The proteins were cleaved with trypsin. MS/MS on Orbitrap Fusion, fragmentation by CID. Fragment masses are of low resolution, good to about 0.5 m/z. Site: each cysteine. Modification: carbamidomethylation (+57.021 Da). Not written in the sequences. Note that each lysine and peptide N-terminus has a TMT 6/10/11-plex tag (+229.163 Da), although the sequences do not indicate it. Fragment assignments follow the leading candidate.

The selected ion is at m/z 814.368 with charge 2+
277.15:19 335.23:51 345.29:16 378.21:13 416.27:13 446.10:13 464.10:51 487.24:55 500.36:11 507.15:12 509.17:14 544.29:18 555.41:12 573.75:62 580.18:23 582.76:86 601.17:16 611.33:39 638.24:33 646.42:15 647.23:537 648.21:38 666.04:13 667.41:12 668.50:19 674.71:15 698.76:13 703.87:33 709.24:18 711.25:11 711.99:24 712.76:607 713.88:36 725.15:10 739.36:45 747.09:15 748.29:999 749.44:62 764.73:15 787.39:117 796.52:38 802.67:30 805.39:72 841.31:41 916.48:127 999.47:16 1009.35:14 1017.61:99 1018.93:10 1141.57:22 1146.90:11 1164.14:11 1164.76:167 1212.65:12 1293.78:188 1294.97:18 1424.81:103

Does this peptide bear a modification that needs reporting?
The answer is no.

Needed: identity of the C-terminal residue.
That is asparagine (N).

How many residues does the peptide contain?
Residues: 13.

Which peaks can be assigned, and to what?
y3 = 335.23, y4 = 464.10, y5 = 611.33, y6 = 712.76, y7 = 841.31, y10 = 1141.57, b3 = 487.24, b6 = 787.39, b7 = 916.48, b8 = 1017.61, b9 = 1164.76, b10 = 1293.78, b11 = 1424.81, p-H2O²⁺ = 805.39, y6 isotope = 713.88, b10 isotope = 1294.97

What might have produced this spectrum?
DAAGGWETFEMAN (confidence 99%)

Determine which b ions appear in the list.
b3, b6, b7, b8, b9, b10 and b11.

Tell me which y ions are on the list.
y3, y4, y5, y6, y7 and y10.

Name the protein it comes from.
Fascin-like domain-containing protein (PAPYR_8497, A0ABQ8UF56), residues 336 to 348.